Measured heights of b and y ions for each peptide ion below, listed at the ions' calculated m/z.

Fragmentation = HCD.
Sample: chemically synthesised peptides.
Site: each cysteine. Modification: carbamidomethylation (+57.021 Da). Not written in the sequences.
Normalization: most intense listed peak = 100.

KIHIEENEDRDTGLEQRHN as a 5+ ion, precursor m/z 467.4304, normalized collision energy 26
133.061 78 y_1
242.186 88 b_2
277.643 51 y_4 2+
311.190 23 b_5 2+
379.245 49 b_3
409.206 22 y_10 3+
426.221 66 y_3
427.217 17 y_7 2+
447.548 83 y_11 3+
490.562 15 y_12 3+
513.246 16 b_13 3+
528.577 38 y_13 3+
535.255 28 y_9 2+
554.279 28 y_4
571.591 87 y_14 3+
613.305 14 y_10 2+
614.605 100 y_15 3+
652.300 24 y_16 3+
683.322 15 y_5
769.366 38 b_13 2+
792.362 15 y_13 2+
921.404 14 y_15 2+

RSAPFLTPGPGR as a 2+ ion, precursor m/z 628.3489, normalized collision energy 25
175.119 39 y_1
244.140 10 b_2
315.178 12 b_3
483.267 44 y_5
559.299 10 b_5
672.383 24 b_6
773.430 100 b_7
927.505 18 b_9
941.520 22 y_9
1012.557 8 y_10
1081.579 26 b_11
1099.589 71 y_11

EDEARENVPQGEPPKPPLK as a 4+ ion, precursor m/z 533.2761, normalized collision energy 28
147.113 7 y_1
245.077 3 b_2
388.755 8 y_7 2+
396.564 49 y_11 3+
454.302 9 y_4
472.209 5 b_8 2+
545.816 7 y_10 2+
586.328 5 y_16 3+
594.343 100 y_11 2+
629.343 6 y_17 3+
776.503 25 y_7
844.343 13 b_7
943.412 7 b_8
962.567 7 y_9

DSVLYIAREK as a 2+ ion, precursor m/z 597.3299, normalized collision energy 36
147.113 4 y_1
203.066 19 b_2
276.155 1 y_2
302.135 26 b_3
308.692 1 y_5 2+
390.224 4 y_6 2+
415.219 9 b_4
432.257 5 y_3
446.766 6 y_7 2+
496.300 1 y_8 2+
503.294 27 y_4
578.282 1 b_5
616.378 48 y_5
762.403 9 b_7
779.441 100 y_6
892.525 67 y_7
991.594 5 y_8
1047.547 1 b_9

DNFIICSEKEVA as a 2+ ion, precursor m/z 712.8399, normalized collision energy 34
189.123 7 y_2
230.077 100 b_2
377.146 60 b_3
446.261 7 y_4
490.230 18 b_4
575.304 3 y_5
603.314 5 b_5
662.336 4 y_6
763.344 2 b_6
822.366 9 y_7
850.376 1 b_7
935.450 10 y_8
1048.534 3 y_9
1236.557 14 b_10

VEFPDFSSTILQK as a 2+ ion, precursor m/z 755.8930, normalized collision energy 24
147.113 2 y_1
229.118 53 b_2
275.171 2 y_2
376.187 18 b_3
388.255 4 y_3
473.239 1 b_4
501.340 1 y_4
519.777 1 y_9 2+
568.303 53 y_10 2+
588.266 1 b_5
602.387 1 y_5
641.838 100 y_11 2+
689.419 4 y_6
706.359 1 y_12 2+
735.335 2 b_6
776.451 8 y_7
822.367 1 b_7
923.520 5 y_8
1010.447 1 b_9
1038.547 6 y_9
1123.531 1 b_10
1135.599 59 y_10
1236.615 1 b_11
1282.668 11 y_11
1364.673 1 b_12
1411.710 1 y_12

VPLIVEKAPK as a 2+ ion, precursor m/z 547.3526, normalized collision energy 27
147.113 2 y_1
197.128 12 b_2
244.166 8 y_2
310.213 9 b_3
315.203 5 y_3
336.208 1 y_6 2+
392.750 1 y_7 2+
423.297 8 b_4
443.298 4 y_4
449.292 6 y_8 2+
474.300 1 b_9 2+
497.818 100 y_9 2+
522.365 2 b_5
572.340 6 y_5
651.408 2 b_6
671.409 20 y_6
779.503 3 b_7
784.493 17 y_7
850.540 5 b_8
897.577 17 y_8
947.592 1 b_9
994.630 4 y_9

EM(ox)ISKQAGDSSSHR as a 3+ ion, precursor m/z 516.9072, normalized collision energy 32
175.119 31 y_1
243.625 10 y_4 2+
277.085 25 b_2
287.141 42 y_5 2+
312.178 15 y_2
344.654 15 y_6 2+
373.165 22 y_7 2+
399.210 38 y_3
408.683 12 y_8 2+
472.713 4 y_9 2+
486.242 59 y_4
536.760 39 y_10 2+
573.274 84 y_5
580.276 100 y_11 2+
636.818 88 y_12 2+
688.301 39 y_6
745.322 73 y_7
816.359 52 y_8
944.418 33 y_9

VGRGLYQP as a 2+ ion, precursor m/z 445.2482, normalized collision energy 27
116.071 100 y_1
242.156 1 b_5 2+
244.129 2 y_2
313.198 3 b_3
323.687 6 b_6 2+
370.220 1 b_4
387.716 8 b_7 2+
483.304 18 b_5
646.367 60 b_6
774.426 95 b_7
790.421 1 y_7

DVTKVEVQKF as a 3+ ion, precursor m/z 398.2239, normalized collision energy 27
166.086 37 y_1
215.103 22 b_2
261.158 2 y_4 2+
294.181 24 y_2
386.216 3 b_7 2+
422.240 14 y_3
439.261 19 y_7 2+
489.785 100 y_8 2+
521.308 14 y_4
539.319 5 y_9 2+
650.351 27 y_5
672.356 6 b_6
749.419 58 y_6

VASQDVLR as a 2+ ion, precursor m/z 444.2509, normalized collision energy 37
171.113 53 b_2
175.119 96 y_1
258.145 10 b_3
288.203 12 y_2
359.198 13 y_6 2+
387.271 23 y_3
502.298 33 y_4
630.357 11 y_5
717.389 100 y_6
788.426 53 y_7

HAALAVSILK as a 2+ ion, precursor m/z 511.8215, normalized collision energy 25
147.113 18 y_1
209.103 79 b_2
260.197 21 y_2
280.140 15 b_3
325.685 3 b_7 2+
373.281 4 y_3
393.224 10 b_4
438.769 2 b_9 2+
460.313 8 y_4
464.262 6 b_5
559.381 2 y_5
563.330 9 b_6
630.419 15 y_6
650.362 15 b_7
743.503 24 y_7
763.446 19 b_8
814.540 100 y_8
876.530 16 b_9
885.577 57 y_9

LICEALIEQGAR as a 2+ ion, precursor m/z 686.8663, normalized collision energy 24
175.119 6 y_1
227.175 25 b_2
246.156 3 y_2
303.178 15 y_3
387.206 23 b_3
431.236 17 y_4
516.249 12 b_4
560.279 63 y_5
573.782 100 y_10 2+
587.286 35 b_5
630.324 9 y_11 2+
673.363 70 y_6
700.370 28 b_6
786.447 60 y_7
813.454 11 b_7
857.484 53 y_8
942.496 4 b_8
986.527 44 y_9
1070.555 2 b_9
1127.577 1 b_10
1146.557 88 y_10
1259.641 1 y_11

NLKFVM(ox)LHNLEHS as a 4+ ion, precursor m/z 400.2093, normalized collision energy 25
106.050 15 y_1
228.134 6 b_2
243.109 20 y_2
332.824 5 y_8 3+
365.847 6 y_9 3+
368.672 19 y_6 2+
372.151 7 y_3
414.869 16 y_10 3+
425.214 64 y_7 2+
457.568 79 y_11 3+
485.235 9 y_4
495.262 21 y_12 3+
498.732 100 y_8 2+
548.266 28 y_9 2+
599.278 25 y_5
621.800 58 y_10 2+
685.848 5 y_11 2+
736.337 12 y_6
849.421 5 y_7